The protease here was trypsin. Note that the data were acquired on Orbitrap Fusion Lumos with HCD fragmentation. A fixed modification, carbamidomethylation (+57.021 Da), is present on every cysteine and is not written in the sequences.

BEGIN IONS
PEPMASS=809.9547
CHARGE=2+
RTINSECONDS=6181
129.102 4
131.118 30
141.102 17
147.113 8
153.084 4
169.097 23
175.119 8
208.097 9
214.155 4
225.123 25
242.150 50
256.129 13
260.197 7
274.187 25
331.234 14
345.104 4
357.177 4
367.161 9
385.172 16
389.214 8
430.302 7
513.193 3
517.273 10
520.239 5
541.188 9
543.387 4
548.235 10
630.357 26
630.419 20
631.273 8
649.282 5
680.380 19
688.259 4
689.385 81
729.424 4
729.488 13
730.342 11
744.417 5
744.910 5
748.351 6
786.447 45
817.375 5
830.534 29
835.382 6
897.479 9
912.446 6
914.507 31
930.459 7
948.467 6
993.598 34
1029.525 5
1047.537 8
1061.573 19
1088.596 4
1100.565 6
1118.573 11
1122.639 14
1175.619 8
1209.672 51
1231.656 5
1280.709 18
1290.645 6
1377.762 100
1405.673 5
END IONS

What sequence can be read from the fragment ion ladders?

For the precursor at m/z 809.9547 in charge state 2+, the neutral mass is 1617.895 Da.

Here is the y series, read from the C-terminus and starting from water plus a proton (19.018):
y1 147.113: +128.095 = K
y2 260.197: +113.084 = L/I
y3 331.234: +71.037 = A
y4 430.302: +99.068 = V
y5 543.387: +113.085 = L/I
y6 630.419: +87.032 = S
y7 729.488: +99.069 = V
y8 830.534: +101.046 = T
y9 993.598: +163.064 = Y
y10 1122.639: +129.041 = E
y11 1209.672: +87.033 = S
y12 1280.709: +71.037 = A
y13 1377.762: +97.053 = P
Spacing between the final y ion and MH+: 241.14 = a mass that would fit L/I + Q

From these steps alone: <241.14>PASEYTVSLVALK. I and L are not distinguished.

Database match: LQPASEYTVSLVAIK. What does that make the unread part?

LQ weighs 241.143, for the gap of 241.14.
Its calculated mass is 1617.898 Da, and the precursor gives 1617.895.

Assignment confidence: 99%
Identified fragments: 129.102 is y1-H2O | 141.102 is PA-CO internal | 147.113 is y1 | 169.097 is PA internal | 214.155 is a2 | 225.123 is b2-NH3 | 242.150 is b2 | 256.129 is PAS internal | 260.197 is y2 | 331.234 is y3 | 385.172 is PASE internal | 430.302 is y4 | 543.387 is y5 | 548.235 is PASEY internal | 630.419 is y6 | 649.282 is PASEYT internal | 680.380 is y13-H2O++ | 689.385 is y13++ | 729.488 is y7 | 830.534 is y8 | 993.598 is y9 | 1122.639 is y10 | 1209.672 is y11 | 1280.709 is y12 | 1377.762 is y13